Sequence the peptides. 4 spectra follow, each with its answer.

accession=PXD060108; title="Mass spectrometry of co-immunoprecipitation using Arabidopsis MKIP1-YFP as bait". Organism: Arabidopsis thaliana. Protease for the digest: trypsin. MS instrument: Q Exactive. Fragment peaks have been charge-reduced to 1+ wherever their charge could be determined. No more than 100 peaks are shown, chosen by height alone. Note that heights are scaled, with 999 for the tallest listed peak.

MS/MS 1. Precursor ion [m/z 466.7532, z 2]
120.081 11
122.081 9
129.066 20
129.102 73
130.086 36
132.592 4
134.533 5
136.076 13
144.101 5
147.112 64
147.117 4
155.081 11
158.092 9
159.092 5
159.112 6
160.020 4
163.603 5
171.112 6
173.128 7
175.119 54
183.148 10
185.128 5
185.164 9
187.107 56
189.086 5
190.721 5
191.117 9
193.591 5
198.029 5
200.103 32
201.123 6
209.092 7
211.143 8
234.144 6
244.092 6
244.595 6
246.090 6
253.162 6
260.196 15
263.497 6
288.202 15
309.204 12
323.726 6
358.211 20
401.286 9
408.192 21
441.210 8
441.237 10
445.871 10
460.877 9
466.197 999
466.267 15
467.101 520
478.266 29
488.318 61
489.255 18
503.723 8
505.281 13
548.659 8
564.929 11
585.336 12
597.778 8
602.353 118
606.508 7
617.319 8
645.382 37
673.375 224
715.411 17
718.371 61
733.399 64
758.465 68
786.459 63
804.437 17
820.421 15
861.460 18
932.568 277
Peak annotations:
y(1) +R: 175.119
y(2) +I: 288.202
y(3) +L: 401.286
y(4) +S: 488.318
y(6) +MN: 733.399
y(7) +A: 804.437
y(8) +G: 861.460
b(2) +AG: 129.066
b(3) +A: 200.103
y(1)-NH3: 158.092
y(5)-NH3: 585.336
Ranked matches:
#1 AGAMNSLIR (near certain)
Error: +1.0 ppm | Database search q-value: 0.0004 | Residues the ladder does not order: M4-N5

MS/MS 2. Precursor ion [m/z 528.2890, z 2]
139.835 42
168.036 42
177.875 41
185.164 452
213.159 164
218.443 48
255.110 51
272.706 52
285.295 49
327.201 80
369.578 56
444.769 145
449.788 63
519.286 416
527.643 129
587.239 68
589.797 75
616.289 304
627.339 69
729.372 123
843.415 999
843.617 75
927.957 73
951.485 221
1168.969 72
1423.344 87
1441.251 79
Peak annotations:
y(4): 616.289
y(5) +I: 729.372
y(6) +N: 843.415
b(2) +LV: 213.159
b(3) +N: 327.201
a(2): 185.164
precursor-H2O++: 519.286
Ranked matches:
#1 LVNIYMFR (very likely)
Error: +0.1 ppm | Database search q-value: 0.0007 | Residues the ladder does not order: L1-V2, Y5-R8

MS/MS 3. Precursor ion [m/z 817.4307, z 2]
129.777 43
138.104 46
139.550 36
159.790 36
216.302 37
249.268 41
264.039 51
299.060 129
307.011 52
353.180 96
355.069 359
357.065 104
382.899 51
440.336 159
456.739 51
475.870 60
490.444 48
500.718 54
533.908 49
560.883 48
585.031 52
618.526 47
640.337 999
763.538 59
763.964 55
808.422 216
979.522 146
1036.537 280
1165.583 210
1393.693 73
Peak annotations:
y(6): 640.337
y(9) +PLE: 979.522
y(10) +G: 1036.537
y(11) +E: 1165.583
b(4)-NH3: 353.180
precursor-H2O++: 808.422
Ranked matches:
#1 QLGAVEGPLEPPPSSR (very likely)
Error: -0.2 ppm | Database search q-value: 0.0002 | Residues the ladder does not order: Q1-V5, P8-E10, P11-R16

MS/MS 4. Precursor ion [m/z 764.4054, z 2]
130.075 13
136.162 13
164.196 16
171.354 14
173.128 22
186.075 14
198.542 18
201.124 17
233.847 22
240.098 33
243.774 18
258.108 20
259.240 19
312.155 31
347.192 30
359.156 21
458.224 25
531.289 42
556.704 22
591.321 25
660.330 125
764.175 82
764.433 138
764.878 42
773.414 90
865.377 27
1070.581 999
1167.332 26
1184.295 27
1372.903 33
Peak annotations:
y(5): 531.289
y(6) +E: 660.330
y(7) +L: 773.414
y(10) +PSL: 1070.581
b(2) +VT: 201.124
b(4) +EQ: 458.224
b(3)-H2O: 312.155
a(2): 173.128
internal EQ-H2O: 240.098
internal EQ: 258.108
internal TEQ: 359.156
Ranked matches:
#1 VTEQPSLLEGGELR (very likely)
Error: +1.4 ppm | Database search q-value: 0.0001 | Residues the ladder does not order: V1-T2, E3-Q4, P5-L7, G10-R14